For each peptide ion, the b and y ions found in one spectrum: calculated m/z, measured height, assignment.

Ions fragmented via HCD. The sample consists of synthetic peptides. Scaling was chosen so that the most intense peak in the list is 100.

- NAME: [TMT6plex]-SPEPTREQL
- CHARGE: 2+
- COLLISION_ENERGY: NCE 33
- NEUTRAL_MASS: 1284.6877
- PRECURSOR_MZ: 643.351
260.16 / 4.6 = y2
317.20 / 100.0 = b1
449.25 / 23.0 = b6^2
485.25 / 4.6 = y8^2
513.77 / 17.2 = b7^2
543.30 / 79.3 = b3
545.30 / 3.4 = y4
577.80 / 34.5 = b8^2
741.40 / 10.3 = b5
743.40 / 54.0 = y6
872.45 / 4.6 = y7
969.50 / 90.8 = y8

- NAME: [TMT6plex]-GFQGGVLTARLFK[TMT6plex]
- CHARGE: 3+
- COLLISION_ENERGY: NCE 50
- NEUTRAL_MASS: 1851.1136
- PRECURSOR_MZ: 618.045
287.19 / 41.0 = b1
376.28 / 45.0 = y1
432.29 / 2.0 = y5^2
434.26 / 34.0 = b2
523.34 / 37.0 = y2
562.32 / 24.0 = b3
608.85 / 2.0 = b10^2
617.40 / 2.0 = y9^2
619.34 / 29.0 = b4
636.43 / 21.0 = y3
676.36 / 100.0 = b5
775.43 / 41.0 = b6
863.57 / 1.0 = y5
888.51 / 11.0 = b7
964.61 / 2.0 = y6
989.56 / 3.0 = b8
1290.81 / 4.0 = y10
1418.87 / 1.0 = y11

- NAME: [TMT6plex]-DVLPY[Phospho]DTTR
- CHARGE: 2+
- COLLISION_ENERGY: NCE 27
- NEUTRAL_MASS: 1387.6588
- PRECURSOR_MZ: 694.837
175.12 / 31.0 = y1
276.17 / 16.0 = y2
345.20 / 43.0 = b1
377.21 / 91.0 = y3
444.27 / 70.0 = b2
557.35 / 100.0 = b3
832.32 / 58.0 = y6
897.43 / 4.0 = b5
945.41 / 43.0 = y7
1012.46 / 44.0 = b6
1044.48 / 21.0 = y8
1113.51 / 7.0 = b7
1214.55 / 5.0 = b8

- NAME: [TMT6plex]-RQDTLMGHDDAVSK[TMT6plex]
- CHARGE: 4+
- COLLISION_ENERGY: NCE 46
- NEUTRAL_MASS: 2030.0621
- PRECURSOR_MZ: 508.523
193.64 / 3.0 = b1^2
257.67 / 3.0 = b2^2
315.18 / 71.0 = b3^2
365.71 / 30.0 = b4^2
376.28 / 31.0 = y1
386.27 / 6.0 = b1
390.21 / 4.0 = b8^3
422.25 / 25.0 = b5^2
428.55 / 17.0 = b9^3
463.31 / 82.0 = y2
466.89 / 19.0 = b10^3
487.77 / 31.0 = b6^2
514.33 / 2.0 = b2
516.28 / 100.0 = b7^2
562.38 / 17.0 = y3
584.81 / 4.0 = b8^2
629.36 / 8.0 = b3
633.41 / 10.0 = y4
642.32 / 5.0 = b9^2
699.84 / 7.0 = b10^2
730.40 / 7.0 = b4
748.44 / 3.0 = y5
843.49 / 8.0 = b5
863.47 / 2.0 = y6
974.53 / 4.0 = b6
1031.55 / 6.0 = b7

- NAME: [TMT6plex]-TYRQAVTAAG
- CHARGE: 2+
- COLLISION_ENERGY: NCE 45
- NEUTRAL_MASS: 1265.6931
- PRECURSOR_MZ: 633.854
147.08 / 80.0 = y2
218.11 / 14.0 = y3
331.22 / 72.0 = b1
425.24 / 100.0 = b5^2
474.78 / 56.0 = b6^2
494.28 / 80.0 = b2
525.30 / 97.9 = b7^2
560.82 / 28.0 = b8^2
596.34 / 8.0 = b9^2
650.38 / 78.0 = b3
773.43 / 12.0 = y8
778.44 / 16.0 = b4
849.48 / 30.0 = b5
936.49 / 20.0 = y9
948.55 / 10.0 = b6
1049.59 / 12.0 = b7

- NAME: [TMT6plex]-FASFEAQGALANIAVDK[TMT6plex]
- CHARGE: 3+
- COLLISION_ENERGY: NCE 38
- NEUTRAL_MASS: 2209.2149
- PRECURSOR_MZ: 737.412
376.28 / 75.9 = y1
377.24 / 5.7 = b1
448.28 / 6.9 = b2
491.30 / 47.1 = y2
535.31 / 14.9 = b3
590.37 / 51.7 = y3
661.41 / 100.0 = y4
682.38 / 26.4 = b4
774.49 / 14.9 = y5
811.42 / 62.1 = b5
882.46 / 32.2 = b6
888.54 / 25.3 = y6
959.57 / 19.5 = y7
1010.51 / 19.5 = b7
1067.54 / 18.4 = b8
1072.66 / 3.4 = y8
1138.57 / 33.3 = b9
1251.66 / 6.9 = b10
1322.69 / 4.6 = b11
1436.74 / 3.4 = b12

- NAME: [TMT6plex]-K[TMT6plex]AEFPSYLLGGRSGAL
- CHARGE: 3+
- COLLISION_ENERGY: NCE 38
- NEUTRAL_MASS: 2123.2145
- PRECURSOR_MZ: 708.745
132.10 / 13.0 = y1
203.14 / 4.0 = y2
294.22 / 14.0 = b1^2
329.74 / 11.0 = b2^2
394.26 / 100.0 = b3^2
467.79 / 40.0 = b4^2
516.32 / 20.0 = b5^2
559.83 / 50.0 = b6^2
587.43 / 10.0 = b1
617.34 / 48.0 = y7
641.37 / 35.0 = b7^2
658.47 / 3.0 = b2
697.91 / 22.0 = b8^2
730.42 / 41.0 = y8
754.45 / 6.0 = b9^2
787.51 / 16.0 = b3
843.50 / 19.0 = y9
934.58 / 10.0 = b4
1006.57 / 9.0 = y10
1093.60 / 10.0 = y11
1118.66 / 4.0 = b6
1190.65 / 23.0 = y12
1337.72 / 6.0 = y13

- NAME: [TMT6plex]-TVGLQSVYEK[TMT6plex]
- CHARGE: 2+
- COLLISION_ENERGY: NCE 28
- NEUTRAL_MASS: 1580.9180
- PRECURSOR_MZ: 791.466
331.22 / 43.0 = b1
376.28 / 100.0 = y1
430.29 / 55.0 = b2
487.31 / 39.0 = b3
505.32 / 39.0 = y2
600.39 / 55.0 = b4
668.38 / 68.0 = y3
728.45 / 35.0 = b5
767.45 / 47.0 = y4
854.48 / 47.0 = y5
914.55 / 42.0 = b7
982.54 / 47.0 = y6
1152.65 / 41.0 = y8
1206.66 / 35.0 = b9
1251.71 / 50.0 = y9

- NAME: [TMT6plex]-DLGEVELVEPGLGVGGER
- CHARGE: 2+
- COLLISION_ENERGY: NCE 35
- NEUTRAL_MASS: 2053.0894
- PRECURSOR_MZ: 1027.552
175.12 / 36.0 = y1
304.16 / 3.0 = y2
345.20 / 100.0 = b1
361.18 / 5.0 = y3
418.20 / 12.0 = y4
458.28 / 28.0 = b2
515.30 / 20.0 = b3
517.27 / 4.0 = y5
535.29 / 2.0 = y11^2
574.29 / 10.0 = y6
644.35 / 54.0 = b4
687.38 / 3.0 = y7
743.41 / 21.0 = b5
744.40 / 7.0 = y8
841.45 / 74.0 = y9
872.46 / 38.0 = b6
970.50 / 12.0 = y10
985.54 / 25.0 = b7
1069.56 / 10.0 = y11
1084.61 / 16.0 = b8
1182.65 / 11.0 = y12
1213.65 / 18.0 = b9
1311.69 / 10.0 = y13
1410.76 / 9.0 = y14
1539.80 / 2.0 = y15
1596.82 / 7.0 = y16
1709.91 / 6.0 = y17